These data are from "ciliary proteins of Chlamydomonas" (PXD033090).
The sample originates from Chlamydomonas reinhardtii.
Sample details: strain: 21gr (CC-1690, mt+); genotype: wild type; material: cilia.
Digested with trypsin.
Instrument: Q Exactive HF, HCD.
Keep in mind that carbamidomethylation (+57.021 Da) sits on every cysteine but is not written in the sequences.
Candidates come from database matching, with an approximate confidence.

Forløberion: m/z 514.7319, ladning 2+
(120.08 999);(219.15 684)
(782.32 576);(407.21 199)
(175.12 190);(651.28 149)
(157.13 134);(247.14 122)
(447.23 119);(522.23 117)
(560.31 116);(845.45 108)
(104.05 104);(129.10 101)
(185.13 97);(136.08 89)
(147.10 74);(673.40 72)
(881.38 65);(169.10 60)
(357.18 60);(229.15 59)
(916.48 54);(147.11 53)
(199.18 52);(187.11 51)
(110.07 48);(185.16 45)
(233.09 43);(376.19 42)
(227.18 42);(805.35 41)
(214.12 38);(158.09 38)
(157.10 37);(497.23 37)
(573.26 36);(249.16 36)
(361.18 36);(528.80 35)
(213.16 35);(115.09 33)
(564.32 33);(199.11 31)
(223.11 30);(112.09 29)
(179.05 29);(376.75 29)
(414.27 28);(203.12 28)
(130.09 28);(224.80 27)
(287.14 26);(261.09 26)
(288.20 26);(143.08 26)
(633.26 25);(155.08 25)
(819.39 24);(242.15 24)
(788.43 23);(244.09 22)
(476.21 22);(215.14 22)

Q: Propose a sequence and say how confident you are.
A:
  FVMEDTMR, very strong, 99%

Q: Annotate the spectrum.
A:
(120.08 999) F immonium;(219.15 684) a2
(782.32 576) y6;(407.21 199) y3
(175.12 190) y1;(651.28 149) y5
(157.13 134) n/a;(247.14 122) b2
(447.23 119) n/a;(522.23 117) y4
(560.31 116) n/a;(845.45 108) n/a
(104.05 104) M immonium;(129.10 101) n/a
(185.13 97) n/a;(136.08 89) n/a
(147.10 74) n/a;(673.40 72) n/a
(881.38 65) y7;(169.10 60) n/a
(357.18 60) n/a;(229.15 59) n/a
(916.48 54) n/a;(147.11 53) n/a
(199.18 52) n/a;(187.11 51) n/a
(110.07 48) n/a;(185.16 45) n/a
(233.09 43) TM internal;(376.19 42) n/a
(227.18 42) n/a;(805.35 41) n/a
(214.12 38) n/a;(158.09 38) y1-NH3
(157.10 37) n/a;(497.23 37) n/a
(573.26 36) n/a;(249.16 36) n/a
(361.18 36) n/a;(528.80 35) n/a
(213.16 35) n/a;(115.09 33) n/a
(564.32 33) n/a;(199.11 31) n/a
(223.11 30) n/a;(112.09 29) R-NH3 immonium
(179.05 29) n/a;(376.75 29) n/a
(414.27 28) n/a;(203.12 28) n/a
(130.09 28) n/a;(224.80 27) n/a
(287.14 26) n/a;(261.09 26) ME internal
(288.20 26) n/a;(143.08 26) n/a
(633.26 25) y5-H2O;(155.08 25) n/a
(819.39 24) n/a;(242.15 24) n/a
(788.43 23) n/a;(244.09 22) n/a
(476.21 22) n/a;(215.14 22) n/a

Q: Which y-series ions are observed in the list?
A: y1, y3, y4, y5, y6 and y7.

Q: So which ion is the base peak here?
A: It is F immonium at m/z 120.08: the immonium ion of phenylalanine.

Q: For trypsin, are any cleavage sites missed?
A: Missed cleavages: none.